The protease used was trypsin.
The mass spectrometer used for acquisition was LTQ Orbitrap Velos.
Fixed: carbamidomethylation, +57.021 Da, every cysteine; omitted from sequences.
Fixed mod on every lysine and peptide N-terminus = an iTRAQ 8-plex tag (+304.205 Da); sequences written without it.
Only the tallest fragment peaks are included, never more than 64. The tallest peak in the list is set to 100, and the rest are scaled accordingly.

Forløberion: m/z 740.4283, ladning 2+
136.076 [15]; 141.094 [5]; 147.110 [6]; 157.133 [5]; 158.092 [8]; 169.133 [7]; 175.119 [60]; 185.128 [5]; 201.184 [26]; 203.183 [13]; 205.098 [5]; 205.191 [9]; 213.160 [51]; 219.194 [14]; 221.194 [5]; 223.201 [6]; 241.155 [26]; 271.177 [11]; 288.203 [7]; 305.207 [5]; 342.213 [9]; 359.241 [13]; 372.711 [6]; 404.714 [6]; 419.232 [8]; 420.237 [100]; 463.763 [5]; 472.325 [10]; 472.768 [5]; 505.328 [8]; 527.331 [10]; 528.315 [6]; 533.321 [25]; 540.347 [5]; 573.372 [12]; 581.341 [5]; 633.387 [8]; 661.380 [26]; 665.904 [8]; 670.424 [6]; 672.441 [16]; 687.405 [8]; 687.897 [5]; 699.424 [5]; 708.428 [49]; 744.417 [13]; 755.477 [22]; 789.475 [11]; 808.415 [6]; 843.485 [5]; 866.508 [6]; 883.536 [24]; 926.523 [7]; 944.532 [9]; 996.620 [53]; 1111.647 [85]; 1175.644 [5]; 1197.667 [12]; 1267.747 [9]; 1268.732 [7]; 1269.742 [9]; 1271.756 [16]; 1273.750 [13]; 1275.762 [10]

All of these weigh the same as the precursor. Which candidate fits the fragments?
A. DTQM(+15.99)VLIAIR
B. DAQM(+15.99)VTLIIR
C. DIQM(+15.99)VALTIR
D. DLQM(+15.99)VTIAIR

The answer is D. Series b and y, matched ions: 5 for A, 3 for B, 8 for C and 10 for D.

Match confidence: 0.99
Peak assignments: 175.119: y1, 288.203: y2, 359.241: y3, 472.325: y4, 573.372: y5, 672.441: y6, 420.237: b1, 533.321: b2, 661.380: b3, 808.415: b4, 158.092: y1-NH3, 271.177: y2-NH3, 342.213: y3-NH3, 755.477: y7-CH4SO, 883.536: y8-CH4SO, 996.620: y9-CH4SO, 744.417: b4-CH4SO, 843.485: b5-CH4SO, 944.532: b6-CH4SO, 505.328: a2, 633.387: a3, 708.428: p-CH4SO++